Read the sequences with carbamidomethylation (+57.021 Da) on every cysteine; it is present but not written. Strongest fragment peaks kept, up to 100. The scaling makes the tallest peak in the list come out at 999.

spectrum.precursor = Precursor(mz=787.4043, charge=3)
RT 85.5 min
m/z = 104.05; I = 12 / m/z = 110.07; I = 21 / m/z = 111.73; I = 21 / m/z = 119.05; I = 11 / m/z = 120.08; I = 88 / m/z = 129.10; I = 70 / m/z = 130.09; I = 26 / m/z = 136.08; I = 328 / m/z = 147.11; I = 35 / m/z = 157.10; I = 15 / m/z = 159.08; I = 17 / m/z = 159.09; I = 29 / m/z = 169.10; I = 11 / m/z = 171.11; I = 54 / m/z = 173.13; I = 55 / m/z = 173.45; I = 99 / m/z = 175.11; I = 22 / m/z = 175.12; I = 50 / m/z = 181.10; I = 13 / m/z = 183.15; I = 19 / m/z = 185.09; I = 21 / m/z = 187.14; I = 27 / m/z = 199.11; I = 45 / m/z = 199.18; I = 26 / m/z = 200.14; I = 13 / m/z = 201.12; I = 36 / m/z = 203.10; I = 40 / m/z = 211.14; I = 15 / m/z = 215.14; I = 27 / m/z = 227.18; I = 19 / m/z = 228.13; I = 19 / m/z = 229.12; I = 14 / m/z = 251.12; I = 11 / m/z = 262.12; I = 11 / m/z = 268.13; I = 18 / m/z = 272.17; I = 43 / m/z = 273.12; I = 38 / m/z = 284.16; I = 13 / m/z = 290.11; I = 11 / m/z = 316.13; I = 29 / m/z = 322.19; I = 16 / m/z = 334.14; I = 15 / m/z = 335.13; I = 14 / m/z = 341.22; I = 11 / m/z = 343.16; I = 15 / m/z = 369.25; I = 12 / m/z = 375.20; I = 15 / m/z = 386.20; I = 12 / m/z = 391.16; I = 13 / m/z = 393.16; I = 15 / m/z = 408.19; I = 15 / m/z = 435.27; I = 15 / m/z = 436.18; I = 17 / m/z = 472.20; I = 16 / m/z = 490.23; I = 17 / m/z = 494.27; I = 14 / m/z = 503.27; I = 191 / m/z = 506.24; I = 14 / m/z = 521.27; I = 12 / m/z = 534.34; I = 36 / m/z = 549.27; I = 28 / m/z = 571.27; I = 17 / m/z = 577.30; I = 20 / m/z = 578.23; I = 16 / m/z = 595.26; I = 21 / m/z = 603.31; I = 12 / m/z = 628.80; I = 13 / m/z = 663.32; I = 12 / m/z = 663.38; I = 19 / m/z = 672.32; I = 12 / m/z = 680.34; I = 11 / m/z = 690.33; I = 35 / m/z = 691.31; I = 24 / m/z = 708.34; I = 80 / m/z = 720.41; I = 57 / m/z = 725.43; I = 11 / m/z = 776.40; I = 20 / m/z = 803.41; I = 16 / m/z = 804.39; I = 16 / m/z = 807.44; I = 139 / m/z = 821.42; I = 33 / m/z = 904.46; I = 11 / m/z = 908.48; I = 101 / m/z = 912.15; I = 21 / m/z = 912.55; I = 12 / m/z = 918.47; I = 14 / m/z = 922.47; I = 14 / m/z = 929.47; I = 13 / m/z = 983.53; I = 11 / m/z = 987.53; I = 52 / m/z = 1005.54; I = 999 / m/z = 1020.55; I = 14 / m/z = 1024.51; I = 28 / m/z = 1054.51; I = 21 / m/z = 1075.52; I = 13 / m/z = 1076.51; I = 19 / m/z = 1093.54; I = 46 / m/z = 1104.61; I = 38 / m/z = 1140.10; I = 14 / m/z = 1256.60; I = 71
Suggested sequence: TTMFNIITGNYVPTSGEVIFR [0.99]
Precursor mass error: +1.2 ppm
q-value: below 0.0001
Protein's organism: Sulfurospirillum multivorans
Order not shown by the fragments: F4-N5, G9-N10
Fragment matches: 104.05 [immonium M] | 120.08 [immonium F] | 136.08 [immonium Y] | 159.08 [internal TG] | 171.11 [internal PT-CO] | 175.11 [a2] | 175.12 [y1] | 181.10 [internal PT-H2O] | 185.09 [b2-H2O] | 187.14 [internal IT-CO] | 199.11 [internal PT] | 199.18 [internal II-CO] | 200.14 [internal NI-CO] | 201.12 [internal EV-CO] | 203.10 [b2] | 215.14 [internal IT] | 227.18 [internal II] | 228.13 [internal NI] | 229.12 [internal EV] | 262.12 [internal FN] | 273.12 [internal TGN] | 316.13 [b3-H2O] | 322.19 [y2] | 334.14 [b3] | 335.13 [internal GNY] | 341.22 [internal NII] | 343.16 [internal PTSG] | 375.20 [internal FNI] | 386.20 [internal ITGN] | 393.16 [internal MFN] | 435.27 [y3] | 436.18 [internal TGNY] | 472.20 [internal PTSGE] | 494.27 [y9-H2O^2+] | 503.27 [y9^2+] | 506.24 [internal MFNI] | 534.34 [y4] | 571.27 [internal PTSGEV] | 578.23 [b5-NH3] | 595.26 [b5] | 663.38 [y5] | 680.34 [a6] | 690.33 [b6-H2O] | 691.31 [b6-NH3] | 708.34 [b6] | 720.41 [y6] | 803.41 [b7-H2O] | 804.39 [b7-NH3] | 807.44 [y7] | 821.42 [b7] | 904.46 [b8-H2O] | 908.48 [y8] | 922.47 [b8] | 987.53 [y9-H2O] | 1005.54 [y9] | 1075.52 [b10-H2O] | 1076.51 [b10-NH3] | 1093.54 [b10] | 1104.61 [y10] | 1256.60 [b11]

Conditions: Species listed for the study: Sulfurospirillum multivorans and Sulfurospirillum cavolei NBRC 109482. Recorded for this sample: material: cells; extract: crude extract, short SDS gel cleanup. Protease: trypsin. Instrument and fragmentation method: Orbitrap Fusion, HCD.